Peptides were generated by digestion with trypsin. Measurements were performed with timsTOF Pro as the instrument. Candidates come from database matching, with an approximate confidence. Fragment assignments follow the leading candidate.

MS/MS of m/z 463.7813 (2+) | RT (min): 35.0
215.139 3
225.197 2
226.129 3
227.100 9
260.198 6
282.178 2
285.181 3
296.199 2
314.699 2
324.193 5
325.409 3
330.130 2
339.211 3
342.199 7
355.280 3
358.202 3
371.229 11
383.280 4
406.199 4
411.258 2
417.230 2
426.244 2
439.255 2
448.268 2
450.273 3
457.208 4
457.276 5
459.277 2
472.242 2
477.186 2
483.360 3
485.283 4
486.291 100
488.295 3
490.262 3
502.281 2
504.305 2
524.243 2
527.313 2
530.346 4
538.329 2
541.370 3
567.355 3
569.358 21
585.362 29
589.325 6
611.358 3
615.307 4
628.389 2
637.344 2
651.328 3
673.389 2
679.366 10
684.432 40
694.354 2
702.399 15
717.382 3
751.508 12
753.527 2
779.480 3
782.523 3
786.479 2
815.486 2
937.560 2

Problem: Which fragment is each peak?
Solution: 215.139 is a2, 260.198 is y2, 296.199 is internal-VVP, 324.193 is b3-H2O, 342.199 is b3, 371.229 is y3-H2O, 439.255 is internal-VPEI, 486.291 is y4, 538.329 is b5, 567.355 is y5-H2O, 585.362 is y5, 684.432 is y6

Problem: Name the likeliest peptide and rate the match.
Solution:
1. ELVVPEIK	99%